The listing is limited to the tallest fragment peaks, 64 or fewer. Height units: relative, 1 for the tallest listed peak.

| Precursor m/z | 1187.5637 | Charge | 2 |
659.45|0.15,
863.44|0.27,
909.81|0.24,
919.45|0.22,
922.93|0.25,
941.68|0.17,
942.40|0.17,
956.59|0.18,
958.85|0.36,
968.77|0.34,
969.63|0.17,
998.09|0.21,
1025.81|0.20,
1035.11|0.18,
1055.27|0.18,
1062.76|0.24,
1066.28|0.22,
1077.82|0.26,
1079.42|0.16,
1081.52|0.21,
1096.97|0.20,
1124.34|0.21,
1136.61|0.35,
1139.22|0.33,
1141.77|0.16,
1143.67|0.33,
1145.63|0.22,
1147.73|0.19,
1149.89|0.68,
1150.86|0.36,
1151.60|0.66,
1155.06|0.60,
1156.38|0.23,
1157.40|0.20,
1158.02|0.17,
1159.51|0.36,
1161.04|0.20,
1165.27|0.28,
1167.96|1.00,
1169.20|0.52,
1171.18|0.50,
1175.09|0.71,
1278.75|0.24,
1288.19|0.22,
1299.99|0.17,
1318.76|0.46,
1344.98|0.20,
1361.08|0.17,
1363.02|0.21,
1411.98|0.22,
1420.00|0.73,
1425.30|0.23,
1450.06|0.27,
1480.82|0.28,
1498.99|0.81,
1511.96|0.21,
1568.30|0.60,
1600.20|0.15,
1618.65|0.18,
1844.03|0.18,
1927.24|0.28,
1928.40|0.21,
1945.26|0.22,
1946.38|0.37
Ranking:
* VGDQVLYTSSFFGDELWPADK	good, 90%
Mods: none; Error: -1.5 ppm; Share of listed intensity explained: 4%; Bonds covered: 1 of 20; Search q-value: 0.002; Precursor neutral mass: 2373.113 Da; Order not fixed by the main ion series: V1-T8, S9-K21
Labelled peaks: 1498.99 [y13]

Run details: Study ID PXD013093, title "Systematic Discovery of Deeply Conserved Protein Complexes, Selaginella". The sample derives from Selaginella moellendorffii. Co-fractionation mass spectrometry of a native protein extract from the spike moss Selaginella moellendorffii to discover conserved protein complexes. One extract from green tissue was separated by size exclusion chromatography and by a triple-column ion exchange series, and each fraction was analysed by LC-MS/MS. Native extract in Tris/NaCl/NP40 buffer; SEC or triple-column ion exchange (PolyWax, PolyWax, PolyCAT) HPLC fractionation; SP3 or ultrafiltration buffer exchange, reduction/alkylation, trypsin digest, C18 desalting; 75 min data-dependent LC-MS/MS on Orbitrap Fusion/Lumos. Sample details: run type: fraction series; material: green tissue; extract: native protein extract, size exclusion chromatography; fraction: SEC fraction 03. enzyme=trypsin. Instrument = Orbitrap Fusion Lumos. Fragment m/z values are accurate only to about 0.5.